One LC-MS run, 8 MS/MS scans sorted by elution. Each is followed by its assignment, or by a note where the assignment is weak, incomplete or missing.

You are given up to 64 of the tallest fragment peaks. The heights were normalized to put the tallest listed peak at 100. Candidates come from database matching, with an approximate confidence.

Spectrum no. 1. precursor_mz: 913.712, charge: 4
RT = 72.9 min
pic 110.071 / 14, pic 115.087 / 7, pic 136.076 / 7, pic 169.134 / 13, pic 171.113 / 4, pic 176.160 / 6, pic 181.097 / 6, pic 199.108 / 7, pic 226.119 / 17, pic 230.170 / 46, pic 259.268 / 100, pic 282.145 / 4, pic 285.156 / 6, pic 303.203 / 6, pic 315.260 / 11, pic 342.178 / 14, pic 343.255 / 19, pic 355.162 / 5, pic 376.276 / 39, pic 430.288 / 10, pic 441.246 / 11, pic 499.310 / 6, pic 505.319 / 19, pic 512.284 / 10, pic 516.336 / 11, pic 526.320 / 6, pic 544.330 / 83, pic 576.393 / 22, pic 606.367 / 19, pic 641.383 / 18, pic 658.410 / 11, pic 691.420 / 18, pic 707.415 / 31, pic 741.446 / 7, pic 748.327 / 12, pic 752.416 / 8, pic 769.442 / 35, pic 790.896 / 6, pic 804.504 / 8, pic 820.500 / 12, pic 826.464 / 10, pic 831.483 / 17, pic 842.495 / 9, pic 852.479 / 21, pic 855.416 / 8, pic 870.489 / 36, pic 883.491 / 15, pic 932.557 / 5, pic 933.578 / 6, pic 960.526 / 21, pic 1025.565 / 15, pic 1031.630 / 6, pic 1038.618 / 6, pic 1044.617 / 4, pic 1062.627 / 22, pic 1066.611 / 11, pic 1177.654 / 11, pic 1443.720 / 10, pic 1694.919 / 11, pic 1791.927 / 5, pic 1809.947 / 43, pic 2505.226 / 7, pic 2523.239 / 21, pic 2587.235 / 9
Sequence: (tmt)-ISNPQTPVPTTSEM(ox)NDRDFVN(deam)ELLTTEK(tmt) - probable, 95%
Monoisotopic mass: 3650.8391 Da | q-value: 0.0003 | Protein: Uncharacterized protein YusN (yusN, O32180)
Peak identities:
171.113	int. TP-CO
181.097	int. TP-H2O
199.108	int. TP
226.119	int. PQ
230.170	whole tag
315.260	a1
343.255	b1
376.276	y1
430.288	b2
505.319	y2
516.336	a3
526.320	b3-H2O
544.330	b3
606.367	y3
641.383	b4
707.415	y4
741.446	a5
752.416	b5-NH3
769.442	b5
820.500	y5
842.495	a6
852.479	b6-H2O
870.489	b6
933.578	y6
1038.618	a8
1044.617	y7-H2O
1062.627	y7
1066.611	b8
1177.654	y8
1694.919	y12
1791.927	y13-H2O
1809.947	y13

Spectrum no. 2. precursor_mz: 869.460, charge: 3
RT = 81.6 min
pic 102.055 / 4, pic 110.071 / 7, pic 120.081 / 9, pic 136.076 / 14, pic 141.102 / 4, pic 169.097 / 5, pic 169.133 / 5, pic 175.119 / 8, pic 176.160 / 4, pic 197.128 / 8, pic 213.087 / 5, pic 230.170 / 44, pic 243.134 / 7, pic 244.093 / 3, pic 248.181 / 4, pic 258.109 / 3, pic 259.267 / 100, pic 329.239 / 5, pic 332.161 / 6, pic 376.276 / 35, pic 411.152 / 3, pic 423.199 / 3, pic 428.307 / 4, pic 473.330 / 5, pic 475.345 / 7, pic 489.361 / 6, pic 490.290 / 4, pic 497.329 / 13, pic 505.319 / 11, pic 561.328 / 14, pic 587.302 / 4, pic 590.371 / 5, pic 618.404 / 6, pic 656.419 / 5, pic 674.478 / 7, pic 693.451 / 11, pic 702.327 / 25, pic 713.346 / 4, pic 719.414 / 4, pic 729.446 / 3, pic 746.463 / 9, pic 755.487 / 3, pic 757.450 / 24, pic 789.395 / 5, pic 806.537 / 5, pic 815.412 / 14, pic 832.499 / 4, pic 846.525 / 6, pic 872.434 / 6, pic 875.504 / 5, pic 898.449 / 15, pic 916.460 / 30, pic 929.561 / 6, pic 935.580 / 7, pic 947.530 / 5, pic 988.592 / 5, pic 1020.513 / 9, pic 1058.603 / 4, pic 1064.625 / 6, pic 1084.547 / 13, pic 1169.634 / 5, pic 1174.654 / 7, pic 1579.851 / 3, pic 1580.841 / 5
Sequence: (tmt)-GANDDITPAYALN(deam)ALEQIEK(tmt) isolated at M+1 - probable, 90%
Monoisotopic mass: 2604.3689 Da | Protein: Ribokinase (rbsK, P36945)
Peak identities:
102.055	imm E
136.076	imm Y
230.170	whole tag
332.161	int. PAY
376.276	y1
505.319	y2
587.302	b4
618.404	y3
702.327	b5
746.463	y4
815.412	b6
875.504	y5
898.449	b7-H2O
916.460	b7
988.592	y6
1084.547	b9
1174.654	y8

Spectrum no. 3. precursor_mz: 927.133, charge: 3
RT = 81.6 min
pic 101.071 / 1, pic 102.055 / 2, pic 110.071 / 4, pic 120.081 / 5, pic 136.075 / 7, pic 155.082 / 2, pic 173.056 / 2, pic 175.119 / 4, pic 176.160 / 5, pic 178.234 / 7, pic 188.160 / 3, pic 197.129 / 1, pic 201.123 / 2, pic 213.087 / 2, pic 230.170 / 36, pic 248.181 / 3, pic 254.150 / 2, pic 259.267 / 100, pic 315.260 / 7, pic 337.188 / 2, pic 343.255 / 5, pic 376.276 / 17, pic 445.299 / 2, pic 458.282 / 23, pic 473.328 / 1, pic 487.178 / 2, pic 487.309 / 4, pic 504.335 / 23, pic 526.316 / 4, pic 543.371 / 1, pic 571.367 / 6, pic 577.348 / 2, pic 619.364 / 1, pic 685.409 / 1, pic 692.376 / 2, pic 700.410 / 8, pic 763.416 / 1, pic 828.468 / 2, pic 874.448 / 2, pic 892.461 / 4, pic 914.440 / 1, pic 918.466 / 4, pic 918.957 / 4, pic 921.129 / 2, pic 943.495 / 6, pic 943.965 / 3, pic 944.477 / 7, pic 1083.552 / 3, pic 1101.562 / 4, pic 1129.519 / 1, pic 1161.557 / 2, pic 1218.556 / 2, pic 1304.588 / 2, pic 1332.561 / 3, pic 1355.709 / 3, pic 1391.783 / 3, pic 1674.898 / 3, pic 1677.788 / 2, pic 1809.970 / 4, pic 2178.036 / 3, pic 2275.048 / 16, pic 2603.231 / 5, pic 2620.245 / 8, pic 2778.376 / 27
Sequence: (tmt)-IDIEQDGTIFISSTDESGNQK(tmt) with an aluminium ion in place of three protons (+23.958 Da) (unlocalised) - probable, 90%
Protein: Polyribonucleotide nucleotidyltransferase (pnp, P50849)
Peak identities:
101.071	imm Q
102.055	imm E
120.081	imm F
230.170	whole tag
315.260	a1
343.255	b1
376.276	y1
458.282	b2
487.309	y2-NH3
504.335	y2
543.371	a3
571.367	b3
700.410	b4
828.468	b5
921.129	p-H2O+++
943.495	b6
1083.552	b8-H2O
1101.562	b8
1161.557	y19++

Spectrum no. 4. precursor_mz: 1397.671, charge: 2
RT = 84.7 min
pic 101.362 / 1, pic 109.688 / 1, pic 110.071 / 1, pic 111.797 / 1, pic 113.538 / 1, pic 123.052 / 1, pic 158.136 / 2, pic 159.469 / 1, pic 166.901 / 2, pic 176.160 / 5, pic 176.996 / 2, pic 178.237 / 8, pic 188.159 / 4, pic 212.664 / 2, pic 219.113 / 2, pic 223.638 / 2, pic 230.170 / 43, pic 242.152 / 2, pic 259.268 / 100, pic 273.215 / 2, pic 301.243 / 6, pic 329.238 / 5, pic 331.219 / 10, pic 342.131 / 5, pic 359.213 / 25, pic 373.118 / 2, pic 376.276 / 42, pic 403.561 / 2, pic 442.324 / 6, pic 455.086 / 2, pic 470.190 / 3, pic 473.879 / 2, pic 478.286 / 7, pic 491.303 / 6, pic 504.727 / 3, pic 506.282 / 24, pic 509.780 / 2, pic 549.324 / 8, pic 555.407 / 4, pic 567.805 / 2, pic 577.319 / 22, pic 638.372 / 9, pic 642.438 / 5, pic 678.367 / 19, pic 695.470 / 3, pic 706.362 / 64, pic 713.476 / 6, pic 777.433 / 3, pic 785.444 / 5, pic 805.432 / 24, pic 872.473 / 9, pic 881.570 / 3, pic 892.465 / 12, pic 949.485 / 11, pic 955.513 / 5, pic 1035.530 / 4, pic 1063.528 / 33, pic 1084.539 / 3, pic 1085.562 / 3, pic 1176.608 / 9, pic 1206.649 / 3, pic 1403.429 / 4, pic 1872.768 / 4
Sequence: (tmt)-EFAEVSGNLPDEQEM(ox)SFFDK(tmt) isolated at M+1 - probable, 95%
Monoisotopic mass: 2792.3257 Da | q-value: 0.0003 | Protein: Chaperone protein DnaJ (dnaJ, P17631)
Peak identities:
219.113	int. FA
230.170	whole tag
331.219	a1
342.131	int. PDE
359.213	b1
376.276	y1
470.190	int. PDEQ
478.286	a2
491.303	y2
506.282	b2
549.324	a3
577.319	b3
638.372	y3
678.367	a4
706.362	b4
777.433	a5
785.444	y4
805.432	b5
872.473	y5
892.465	b6
949.485	b7
955.513	y6-CH4SO
1035.530	a8
1063.528	b8
1176.608	b9

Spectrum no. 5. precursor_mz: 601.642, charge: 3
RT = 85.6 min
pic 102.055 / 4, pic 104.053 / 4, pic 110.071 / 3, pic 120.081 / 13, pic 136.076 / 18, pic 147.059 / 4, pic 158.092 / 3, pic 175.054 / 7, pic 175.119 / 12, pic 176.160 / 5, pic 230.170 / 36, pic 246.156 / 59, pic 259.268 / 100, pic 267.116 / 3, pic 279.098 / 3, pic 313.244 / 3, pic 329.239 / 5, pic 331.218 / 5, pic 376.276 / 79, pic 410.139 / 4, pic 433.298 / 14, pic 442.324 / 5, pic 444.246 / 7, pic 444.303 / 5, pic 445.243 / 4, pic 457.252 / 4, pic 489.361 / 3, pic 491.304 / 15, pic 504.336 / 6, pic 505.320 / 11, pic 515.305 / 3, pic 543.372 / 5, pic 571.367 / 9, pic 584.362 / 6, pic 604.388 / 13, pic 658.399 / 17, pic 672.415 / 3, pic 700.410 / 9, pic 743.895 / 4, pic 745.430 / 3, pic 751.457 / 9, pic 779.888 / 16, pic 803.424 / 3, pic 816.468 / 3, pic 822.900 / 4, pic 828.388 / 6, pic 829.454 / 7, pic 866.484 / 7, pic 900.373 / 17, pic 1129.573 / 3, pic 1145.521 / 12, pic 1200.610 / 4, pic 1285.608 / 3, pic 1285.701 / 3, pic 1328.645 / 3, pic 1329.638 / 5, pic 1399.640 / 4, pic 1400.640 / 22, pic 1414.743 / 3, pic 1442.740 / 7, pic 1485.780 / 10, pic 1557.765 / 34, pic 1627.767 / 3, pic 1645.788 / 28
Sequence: unidentified

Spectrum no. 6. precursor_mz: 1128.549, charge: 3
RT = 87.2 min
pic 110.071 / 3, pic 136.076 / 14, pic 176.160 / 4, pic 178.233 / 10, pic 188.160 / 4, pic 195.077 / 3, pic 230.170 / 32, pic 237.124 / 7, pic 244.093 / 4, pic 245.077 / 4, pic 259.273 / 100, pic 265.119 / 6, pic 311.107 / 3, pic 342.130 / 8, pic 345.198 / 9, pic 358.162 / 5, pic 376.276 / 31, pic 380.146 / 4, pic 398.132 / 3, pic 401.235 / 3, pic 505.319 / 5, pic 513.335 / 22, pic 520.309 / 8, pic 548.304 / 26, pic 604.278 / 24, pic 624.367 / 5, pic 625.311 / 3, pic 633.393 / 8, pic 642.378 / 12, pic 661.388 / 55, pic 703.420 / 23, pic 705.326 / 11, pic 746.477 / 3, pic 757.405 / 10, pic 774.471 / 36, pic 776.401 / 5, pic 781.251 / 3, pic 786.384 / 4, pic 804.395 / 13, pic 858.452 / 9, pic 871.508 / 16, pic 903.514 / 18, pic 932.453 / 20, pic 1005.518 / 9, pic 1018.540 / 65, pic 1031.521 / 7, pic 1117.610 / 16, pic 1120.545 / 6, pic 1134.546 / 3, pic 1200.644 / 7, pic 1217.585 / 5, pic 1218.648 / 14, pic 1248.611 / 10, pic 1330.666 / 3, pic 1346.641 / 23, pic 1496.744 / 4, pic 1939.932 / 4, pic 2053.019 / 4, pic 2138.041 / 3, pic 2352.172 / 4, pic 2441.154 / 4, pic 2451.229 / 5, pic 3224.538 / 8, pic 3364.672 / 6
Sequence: (tmt)-GGGFLIEDVTYDQM(ox)YTPEDFTDEHK(tmt) isolated at M+2 - probable, 85%
Monoisotopic mass: 3380.5800 Da | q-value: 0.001 | Protein: Probable acyl-CoA dehydrogenase (fadE, O32176)
Peak identities:
110.071	imm H
136.076	imm Y
230.170	whole tag
237.124	int. TY-CO
244.093	int. DQ
245.077	int. ED
265.119	int. TY
311.107	int. M(ox)Y
342.130	int. PED
358.162	int. IED
376.276	y1
380.146	int. TYD
401.235	b3
513.335	y2
520.309	a4
548.304	b4
624.367	y3-H2O
633.393	a5
642.378	y3
661.388	b5
746.477	a6
757.405	y4
774.471	b6
858.452	y5
903.514	b7
1005.518	y6
1018.540	b8
1117.610	b9
1120.545	y7
1200.644	b10-H2O
1218.648	b10
1346.641	y9
1496.744	b12

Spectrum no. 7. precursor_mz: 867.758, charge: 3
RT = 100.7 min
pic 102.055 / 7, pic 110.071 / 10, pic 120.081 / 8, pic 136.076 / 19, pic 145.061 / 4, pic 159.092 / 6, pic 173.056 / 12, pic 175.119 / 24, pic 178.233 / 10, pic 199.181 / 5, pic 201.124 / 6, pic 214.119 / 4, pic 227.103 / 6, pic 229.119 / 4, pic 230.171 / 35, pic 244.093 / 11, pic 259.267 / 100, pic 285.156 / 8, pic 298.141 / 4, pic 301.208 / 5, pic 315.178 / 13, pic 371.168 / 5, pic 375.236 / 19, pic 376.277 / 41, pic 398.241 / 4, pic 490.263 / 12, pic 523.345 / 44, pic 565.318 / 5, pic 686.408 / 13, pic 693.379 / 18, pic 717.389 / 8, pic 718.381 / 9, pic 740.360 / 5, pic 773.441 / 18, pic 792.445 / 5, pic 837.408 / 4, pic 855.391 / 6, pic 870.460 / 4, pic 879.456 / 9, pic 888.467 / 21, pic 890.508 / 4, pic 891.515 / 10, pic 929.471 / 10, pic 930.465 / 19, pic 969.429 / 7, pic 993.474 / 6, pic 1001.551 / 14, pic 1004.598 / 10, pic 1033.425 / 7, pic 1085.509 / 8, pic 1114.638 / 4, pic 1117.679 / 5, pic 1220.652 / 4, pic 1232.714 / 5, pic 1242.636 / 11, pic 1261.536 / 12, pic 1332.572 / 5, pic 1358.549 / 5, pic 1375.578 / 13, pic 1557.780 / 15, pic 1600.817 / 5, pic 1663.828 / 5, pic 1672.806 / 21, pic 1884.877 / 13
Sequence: (tmt)-ATYQWLIDISDDPDLNDSLR plus a sodium ion in place of a proton (+21.982 Da), site not determined - probable, 90%
Protein: Protein CotJC (cotJC, Q45538)
Peak identities:
136.076	imm Y
159.092	imm W
175.119	y1
230.171	whole tag
301.208	b1
375.236	y3
490.263	y4
565.318	b3
693.379	b4
717.389	y6
879.456	b5
929.471	y8
1242.636	b8
1557.780	b11
1672.806	b12
1884.877	b14

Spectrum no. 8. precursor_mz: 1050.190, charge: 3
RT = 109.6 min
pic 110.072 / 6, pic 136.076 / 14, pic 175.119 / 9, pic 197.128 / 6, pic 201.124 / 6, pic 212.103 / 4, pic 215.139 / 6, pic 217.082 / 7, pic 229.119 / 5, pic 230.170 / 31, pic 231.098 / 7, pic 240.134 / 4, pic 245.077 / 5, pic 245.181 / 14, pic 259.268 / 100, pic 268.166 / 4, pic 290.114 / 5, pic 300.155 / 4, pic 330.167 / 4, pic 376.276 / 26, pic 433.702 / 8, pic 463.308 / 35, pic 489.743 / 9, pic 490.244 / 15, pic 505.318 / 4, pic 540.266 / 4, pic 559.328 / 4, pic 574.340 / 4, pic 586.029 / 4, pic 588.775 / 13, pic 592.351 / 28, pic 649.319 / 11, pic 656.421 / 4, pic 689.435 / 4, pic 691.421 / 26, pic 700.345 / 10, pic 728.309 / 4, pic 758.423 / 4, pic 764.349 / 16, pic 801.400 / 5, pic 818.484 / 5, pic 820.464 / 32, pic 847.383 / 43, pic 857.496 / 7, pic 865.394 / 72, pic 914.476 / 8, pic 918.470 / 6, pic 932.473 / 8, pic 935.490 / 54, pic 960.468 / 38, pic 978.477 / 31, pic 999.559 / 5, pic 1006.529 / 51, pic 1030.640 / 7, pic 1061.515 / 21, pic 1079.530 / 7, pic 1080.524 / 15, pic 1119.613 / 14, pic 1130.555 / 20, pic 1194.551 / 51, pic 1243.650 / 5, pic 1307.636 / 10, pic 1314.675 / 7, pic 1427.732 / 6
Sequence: (tmt)-GM(ox)SQDTITDLATEIGSYLAN(deam)EVESK(tmt) isolated at M+1 - likely, 80%
Peak identities:
136.076	imm Y
197.128	int. TI-H2O
201.124	int. DL-CO
215.139	int. TI
217.082	int. DT
229.119	int. DL
230.170	whole tag
231.098	int. TE
245.077	int. N(deam)E
300.155	int. DLA
330.167	int. DTI
376.276	y1
463.308	y2
574.340	y3-H2O
592.351	y3
649.319	b4
691.421	y4
700.345	b5-CH4SO
764.349	b5
801.400	b6-CH4SO
820.464	y5
847.383	b6-H2O
865.394	b6
914.476	b7-CH4SO
918.470	y6-NH3
935.490	y6
960.468	b7-H2O
978.477	b7
1006.529	y7
1061.515	b8-H2O
1079.530	b8
1119.613	y8
1130.555	b9-CH4SO
1194.551	b9
1307.636	b10
1314.675	b11-CH4SO

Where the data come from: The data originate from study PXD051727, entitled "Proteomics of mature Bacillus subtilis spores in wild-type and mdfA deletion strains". Organism(s): Bacillus subtilis PY79. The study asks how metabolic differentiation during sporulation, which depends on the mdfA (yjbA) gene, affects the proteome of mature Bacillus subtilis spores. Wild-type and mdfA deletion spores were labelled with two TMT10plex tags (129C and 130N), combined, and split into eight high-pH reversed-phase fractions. Sample details: strain: PY79; material: mature spores; extract: high pH reversed-phase peptide fraction; fraction: 2. Protein digestion was performed with trypsin. MS used: Orbitrap Fusion.